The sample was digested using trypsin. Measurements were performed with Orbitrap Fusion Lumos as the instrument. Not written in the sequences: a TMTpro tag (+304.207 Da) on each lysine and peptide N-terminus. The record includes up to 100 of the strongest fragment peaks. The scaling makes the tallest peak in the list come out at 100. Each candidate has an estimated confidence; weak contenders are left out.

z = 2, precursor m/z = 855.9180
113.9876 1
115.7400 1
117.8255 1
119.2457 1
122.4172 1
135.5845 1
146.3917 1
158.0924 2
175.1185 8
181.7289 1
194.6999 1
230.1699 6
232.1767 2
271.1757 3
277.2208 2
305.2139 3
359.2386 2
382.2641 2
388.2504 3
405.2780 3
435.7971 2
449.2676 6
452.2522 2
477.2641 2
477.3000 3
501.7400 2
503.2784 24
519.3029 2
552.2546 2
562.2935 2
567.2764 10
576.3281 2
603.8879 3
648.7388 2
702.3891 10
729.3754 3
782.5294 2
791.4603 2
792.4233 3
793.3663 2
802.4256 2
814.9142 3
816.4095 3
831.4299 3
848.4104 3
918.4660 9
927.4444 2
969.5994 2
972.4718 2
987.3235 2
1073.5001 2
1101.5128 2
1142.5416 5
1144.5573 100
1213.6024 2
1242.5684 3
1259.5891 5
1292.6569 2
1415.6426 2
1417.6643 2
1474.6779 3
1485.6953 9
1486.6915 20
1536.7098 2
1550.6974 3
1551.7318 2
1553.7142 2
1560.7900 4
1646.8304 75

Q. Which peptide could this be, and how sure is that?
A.
1. M[Oxidation]DPESEGASQALR	very strong

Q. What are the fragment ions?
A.
* 158.0924 = y1-NH3
* 175.1185 = y1
* 271.1757 = y2-NH3
* 305.2139 = tag ion
* 359.2386 = y3
* 452.2522 = b1
* 503.2784 = b2-CH4SO
* 567.2764 = b2
* 702.3891 = y7
* 729.3754 = b4-CH4SO
* 793.3663 = b4
* 816.4095 = b5-CH4SO
* 831.4299 = y8
* 918.4660 = y9
* 1073.5001 = b8-CH4SO
* 1144.5573 = y11
* 1242.5684 = y12-NH3
* 1259.5891 = y12
* 1536.7098 = b12

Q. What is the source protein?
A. Pre-B-cell leukemia transcription factor-interacting protein 1 (Pbxip1, Q3TVI8), residues 30 to 42.

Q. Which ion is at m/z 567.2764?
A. At m/z 567.2764: b2, corresponding to the first 2 residues (MD), charge 1+.

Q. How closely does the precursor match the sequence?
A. Calculated m/z: 855.9180; error: 0.0 ppm.